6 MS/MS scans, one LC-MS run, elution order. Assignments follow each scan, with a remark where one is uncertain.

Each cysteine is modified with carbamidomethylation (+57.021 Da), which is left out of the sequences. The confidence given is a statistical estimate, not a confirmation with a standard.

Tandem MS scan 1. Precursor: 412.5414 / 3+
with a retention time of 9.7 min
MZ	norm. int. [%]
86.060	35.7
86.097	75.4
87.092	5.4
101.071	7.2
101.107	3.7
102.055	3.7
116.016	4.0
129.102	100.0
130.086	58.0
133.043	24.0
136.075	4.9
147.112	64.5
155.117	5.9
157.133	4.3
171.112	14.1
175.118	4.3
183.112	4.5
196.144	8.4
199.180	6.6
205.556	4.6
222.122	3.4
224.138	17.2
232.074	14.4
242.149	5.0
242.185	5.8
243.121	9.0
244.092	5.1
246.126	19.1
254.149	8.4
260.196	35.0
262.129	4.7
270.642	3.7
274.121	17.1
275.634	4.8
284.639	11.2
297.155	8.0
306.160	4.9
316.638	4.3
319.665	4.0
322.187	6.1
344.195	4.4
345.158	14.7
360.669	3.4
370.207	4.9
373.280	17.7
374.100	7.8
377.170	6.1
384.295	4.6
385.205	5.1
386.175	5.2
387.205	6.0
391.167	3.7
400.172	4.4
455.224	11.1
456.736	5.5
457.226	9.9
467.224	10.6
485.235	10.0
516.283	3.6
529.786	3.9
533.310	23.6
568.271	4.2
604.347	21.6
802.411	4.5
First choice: (+42.01)-AKQDM(+15.99)ACLLK
Estimated confidence: fairly high
Other possibilities: none found
Molecular formula: C51H90N14O17S2
Error: -2.1 ppm
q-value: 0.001
Precursor neutral mass: 1234.602 Da
Peak annotations: 129.102 (y1-H2O) | 86.097 (Imm-L/I) | 147.112 (y1) | 130.086 (y1-NH3) | 86.060 (a1) | 260.196 (y2) | 133.043 (Imm-C(cam)) | 533.310 (y4) | 604.347 (y5) | 246.126 (internal-CL-CO) | 373.280 (y3) | 224.138 (b2-H2O) | 274.121 (internal-CL) | 345.158 (internal-ACL) | 232.074 (internal-AC) | 467.224 (b4-H2O) | 485.235 (b4) | 243.121 (b4++) | 101.071 (Imm-Q) | 387.205 (internal-CLL) | 242.185 (y2-H2O) | 244.092 (internal-QD) | 242.149 (b2) | 370.207 (b3) | 802.411 (y7-CH4SO) | 316.638 (b5++) | 568.271 (b5-CH4SO) | 101.107 (Imm-K) | 516.283 (y4-NH3)

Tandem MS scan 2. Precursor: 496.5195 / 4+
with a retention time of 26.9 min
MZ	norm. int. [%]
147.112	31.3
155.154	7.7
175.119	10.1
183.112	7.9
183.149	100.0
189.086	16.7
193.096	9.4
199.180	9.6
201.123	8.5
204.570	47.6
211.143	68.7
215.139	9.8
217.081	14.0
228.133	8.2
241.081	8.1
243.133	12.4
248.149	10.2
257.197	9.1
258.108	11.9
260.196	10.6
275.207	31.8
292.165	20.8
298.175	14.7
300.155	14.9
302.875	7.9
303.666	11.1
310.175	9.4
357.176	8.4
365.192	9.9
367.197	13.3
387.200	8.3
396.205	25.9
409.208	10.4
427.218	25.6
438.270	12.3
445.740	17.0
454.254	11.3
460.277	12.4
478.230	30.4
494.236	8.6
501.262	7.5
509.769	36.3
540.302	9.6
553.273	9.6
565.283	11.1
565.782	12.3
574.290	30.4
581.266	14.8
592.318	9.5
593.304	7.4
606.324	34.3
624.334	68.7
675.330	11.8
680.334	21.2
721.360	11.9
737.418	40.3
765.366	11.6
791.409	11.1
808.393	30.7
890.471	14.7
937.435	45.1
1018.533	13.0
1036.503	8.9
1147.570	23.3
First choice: (+26.02)-LASELNHVQEVLEGYKK
Estimated confidence: fairly high
Other possibilities: none found
Error: +0.8 ppm
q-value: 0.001
Precursor neutral mass: 1982.049 Da
Peak annotations: 183.149 (a2) | 211.143 (b2) | 624.334 (y5) | 737.418 (y6) | 509.769 (b9++) | 606.324 (y5-H2O) | 275.207 (y2) | 147.112 (y1) | 478.230 (internal-EGYK) | 574.290 (b10++) | 396.205 (b7++) | 427.218 (b4) | 1147.570 (b10) | 292.165 (internal-YK) | 445.740 (b8++) | 189.086 (internal-SE-CO) | 300.155 (internal-LEG) | 890.471 (b8) | 298.175 (b3) | 217.081 (internal-SE) | 1018.533 (b9) | 243.133 (internal-EL) | 438.270 (y3) | 565.782 (b10-NH3++) | 258.108 (internal-QE) | 565.283 (b10-H2O++) | 303.666 (y5-H2O++) | 791.409 (b7) | 409.208 (b4-H2O) | 248.149 (y4++) | 365.192 (internal-LNH) | 215.139 (internal-EL-CO) | 540.302 (b5) | 257.197 (y2-H2O) | 494.236 (internal-ELNH) | 357.176 (internal-ELN) | 387.200 (b7-H2O++) | 228.133 (internal-LN)

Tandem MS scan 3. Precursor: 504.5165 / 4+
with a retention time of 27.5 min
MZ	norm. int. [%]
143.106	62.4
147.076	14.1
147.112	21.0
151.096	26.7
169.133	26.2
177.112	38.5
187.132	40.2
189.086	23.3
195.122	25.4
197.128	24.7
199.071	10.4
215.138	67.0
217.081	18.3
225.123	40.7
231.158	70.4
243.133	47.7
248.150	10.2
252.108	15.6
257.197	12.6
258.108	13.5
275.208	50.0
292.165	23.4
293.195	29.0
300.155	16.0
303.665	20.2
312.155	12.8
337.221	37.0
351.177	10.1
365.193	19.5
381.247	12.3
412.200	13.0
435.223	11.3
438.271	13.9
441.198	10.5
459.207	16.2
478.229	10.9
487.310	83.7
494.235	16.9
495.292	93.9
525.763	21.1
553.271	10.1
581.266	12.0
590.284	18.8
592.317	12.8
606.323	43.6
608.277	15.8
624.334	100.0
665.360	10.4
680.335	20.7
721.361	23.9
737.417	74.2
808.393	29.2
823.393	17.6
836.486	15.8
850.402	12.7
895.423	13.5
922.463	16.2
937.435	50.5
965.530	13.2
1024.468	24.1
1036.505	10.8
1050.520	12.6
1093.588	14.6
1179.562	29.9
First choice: (+42.01)-LSSELNHVQEVLEGYKK
Estimated confidence: medium
Other possibilities: none found
Precursor neutral mass: 2014.037 Da
Peak annotations: 624.334 (y5) | 495.292 (y4) | 737.417 (y6) | 215.138 (a2) | 275.208 (y2) | 243.133 (b2) | 606.323 (y5-H2O) | 225.123 (b2-H2O) | 1179.562 (b10) | 292.165 (internal-YK) | 189.086 (internal-SE-CO) | 525.763 (b9++) | 147.112 (y1) | 303.665 (y5-H2O++) | 365.193 (internal-LNH) | 590.284 (b10++) | 217.081 (internal-SE) | 823.393 (b7) | 494.235 (internal-ELNH) | 459.207 (b4) | 922.463 (b8) | 300.155 (internal-LEG) | 836.486 (y7) | 252.108 (internal-NH) | 1093.588 (y9) | 438.271 (y3) | 258.108 (internal-QE) | 965.530 (y8) | 412.200 (b7++) | 312.155 (b3-H2O) | 257.197 (y2-H2O) | 1050.520 (b9) | 478.229 (internal-EGYK) | 441.198 (b4-H2O) | 665.360 (y11++) | 199.071 (internal-SE-H2O) | 248.150 (y4++) | 351.177 (internal-NHV)

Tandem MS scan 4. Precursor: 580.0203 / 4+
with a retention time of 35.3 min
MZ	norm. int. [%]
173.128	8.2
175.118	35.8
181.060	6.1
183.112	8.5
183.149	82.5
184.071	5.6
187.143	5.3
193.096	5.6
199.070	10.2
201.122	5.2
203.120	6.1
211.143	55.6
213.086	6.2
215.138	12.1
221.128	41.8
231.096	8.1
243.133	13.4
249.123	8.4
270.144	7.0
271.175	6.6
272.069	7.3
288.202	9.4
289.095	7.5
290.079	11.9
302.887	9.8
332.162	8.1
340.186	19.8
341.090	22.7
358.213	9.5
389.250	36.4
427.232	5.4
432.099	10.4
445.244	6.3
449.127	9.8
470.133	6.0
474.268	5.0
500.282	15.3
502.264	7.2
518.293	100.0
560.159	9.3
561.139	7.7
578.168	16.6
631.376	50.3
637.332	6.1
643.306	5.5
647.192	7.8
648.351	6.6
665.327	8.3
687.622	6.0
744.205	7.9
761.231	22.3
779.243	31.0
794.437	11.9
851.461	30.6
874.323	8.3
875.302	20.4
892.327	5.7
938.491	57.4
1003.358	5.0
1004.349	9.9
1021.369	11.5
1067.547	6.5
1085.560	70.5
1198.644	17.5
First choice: QCCESNLEPLFSGYIETLR with an M+1 precursor
Estimated confidence: high
Other possibilities: none found
Molecular formula: C99H154N26O34S2
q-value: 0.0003
Precursor neutral mass: 2316.052 Da (M+1 peak)
Peak annotations: 518.293 (y4) | 183.149 (internal-PL-CO) | 1085.560 (y9) | 938.491 (y8) | 211.143 (internal-PL) | 631.376 (y5) | 389.250 (y3) | 175.118 (y1) | 779.243 (b6) | 851.461 (y7) | 761.231 (b6-H2O) | 875.302 (b7-NH3) | 340.186 (internal-LEP) | 1198.644 (y10) | 578.168 (b4) | 500.282 (y4-H2O) | 243.133 (internal-LE) | 215.138 (internal-TL) | 794.437 (y6) | 290.079 (internal-CE) | 1021.369 (b8) | 432.099 (b3-NH3) | 1004.349 (b8-NH3) | 449.127 (b3) | 358.213 (internal-PLF) | 288.202 (y2) | 560.159 (b4-H2O) | 874.323 (b7-H2O) | 665.327 (internal-PLFSGY) | 231.096 (internal-ET) | 647.192 (b5-H2O) | 561.139 (b4-NH3) | 289.095 (b2) | 272.069 (b2-NH3) | 502.264 (internal-PLFSG) | 271.175 (y2-NH3) | 648.351 (y11++) | 1067.547 (y9-H2O) | 445.244 (internal-PLFS) | 213.086 (internal-ET-H2O) | 892.327 (b7) | 187.143 (internal-TL-CO) | 1003.358 (b8-H2O)

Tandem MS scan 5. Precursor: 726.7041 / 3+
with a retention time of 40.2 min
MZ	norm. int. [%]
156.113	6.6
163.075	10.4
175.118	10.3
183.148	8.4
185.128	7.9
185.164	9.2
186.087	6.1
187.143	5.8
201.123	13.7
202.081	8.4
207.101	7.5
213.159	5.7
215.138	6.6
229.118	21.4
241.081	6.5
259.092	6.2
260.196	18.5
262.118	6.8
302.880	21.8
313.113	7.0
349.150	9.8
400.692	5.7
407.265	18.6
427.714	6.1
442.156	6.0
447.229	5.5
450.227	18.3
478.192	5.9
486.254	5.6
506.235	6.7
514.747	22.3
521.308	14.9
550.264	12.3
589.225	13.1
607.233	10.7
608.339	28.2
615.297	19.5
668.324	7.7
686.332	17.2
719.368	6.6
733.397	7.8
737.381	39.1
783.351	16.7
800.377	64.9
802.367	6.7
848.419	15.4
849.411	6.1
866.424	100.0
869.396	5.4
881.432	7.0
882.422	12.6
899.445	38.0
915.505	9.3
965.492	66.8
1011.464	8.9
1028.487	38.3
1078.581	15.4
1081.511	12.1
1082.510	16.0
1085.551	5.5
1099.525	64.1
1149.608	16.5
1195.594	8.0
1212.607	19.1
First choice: (+42.01)-KSDLEANVEALVEESSFLR
Estimated confidence: low
Other possibilities: none found
Precursor neutral mass: 2177.090 Da
Peak annotations: 800.377 (b7) | 1099.525 (b10) | 1028.487 (b9) | 899.445 (b8) | 514.747 (b9++) | 229.118 (internal-DL) | 615.297 (b5) | 1212.607 (b11) | 450.227 (b8++) | 686.332 (b6) | 783.351 (b7-NH3) | 1082.510 (b10-H2O 13C) | 201.123 (internal-DL-CO) | 882.422 (b8-NH3) | 550.264 (b10++) | 1081.511 (b10-H2O) | 175.118 (y1) | 185.164 (internal-LV-CO) | 1011.464 (b9-NH3) | 185.128 (internal-AL) | 668.324 (b6-H2O) | 881.432 (b8-H2O) | 506.235 (b9-NH3++) | 241.081 (internal-EE-H2O) | 259.092 (internal-EE) | 849.411 (y7-H2O) | 186.087 (internal-AN) | 213.159 (internal-LV) | 400.692 (b7++) | 486.254 (b4)

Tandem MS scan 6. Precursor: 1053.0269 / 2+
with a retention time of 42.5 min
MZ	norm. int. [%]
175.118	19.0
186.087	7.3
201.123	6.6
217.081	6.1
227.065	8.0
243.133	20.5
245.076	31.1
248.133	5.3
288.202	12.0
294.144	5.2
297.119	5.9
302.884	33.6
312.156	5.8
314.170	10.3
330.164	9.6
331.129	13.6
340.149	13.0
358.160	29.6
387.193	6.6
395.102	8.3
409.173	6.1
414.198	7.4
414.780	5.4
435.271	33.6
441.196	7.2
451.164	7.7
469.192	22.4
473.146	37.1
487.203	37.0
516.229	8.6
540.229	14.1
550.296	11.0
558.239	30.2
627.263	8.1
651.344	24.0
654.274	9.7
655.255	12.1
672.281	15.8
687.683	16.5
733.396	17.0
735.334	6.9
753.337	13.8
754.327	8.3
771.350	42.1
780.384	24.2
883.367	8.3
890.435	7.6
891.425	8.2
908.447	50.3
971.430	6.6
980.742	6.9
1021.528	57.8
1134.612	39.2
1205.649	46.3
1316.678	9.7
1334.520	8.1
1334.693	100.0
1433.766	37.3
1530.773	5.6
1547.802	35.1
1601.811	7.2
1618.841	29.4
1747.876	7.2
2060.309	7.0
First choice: (+42.01)-SDLEANVEALIQETDFLR
Estimated confidence: very low
Other possibilities: none found
Precursor neutral mass: 2104.039 Da
Peak annotations: 1334.693 (y11) | 1021.528 (y8) | 908.447 (y7) | 1205.649 (y10) | 771.350 (b7) | 1134.612 (y9) | 1433.766 (y12) | 487.203 (b4) | 1547.802 (y13) | 435.271 (y3) | 245.076 (b2) | 558.239 (b5) | 358.160 (b3) | 1618.841 (y14) | 780.384 (y6) | 651.344 (y5) | 469.192 (b4-H2O) | 243.133 (internal-LE) | 175.118 (y1) | 672.281 (b6) | 540.229 (b5-H2O) | 753.337 (b7-H2O) | 340.149 (b3-H2O) | 655.255 (b6-NH3) | 288.202 (y2) | 550.296 (y4) | 314.170 (internal-LEA) | 654.274 (b6-H2O) | 1316.678 (y11-H2O) | 330.164 (a3) | 754.327 (b7-NH3) | 883.367 (b8-NH3) | 891.425 (y7-NH3) | 227.065 (b2-H2O) | 890.435 (y7-H2O) | 414.198 (internal-EANV) | 186.087 (internal-AN) | 1601.811 (y14-NH3) | 1747.876 (y15) | 971.430 (b9) | 217.081 (a2) | 1530.773 (y13-NH3)

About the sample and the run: The sample was sourced from Mus musculus. Enzyme used for proteolysis: trypsin. Which instrument and fragmentation? Q Exactive and HCD.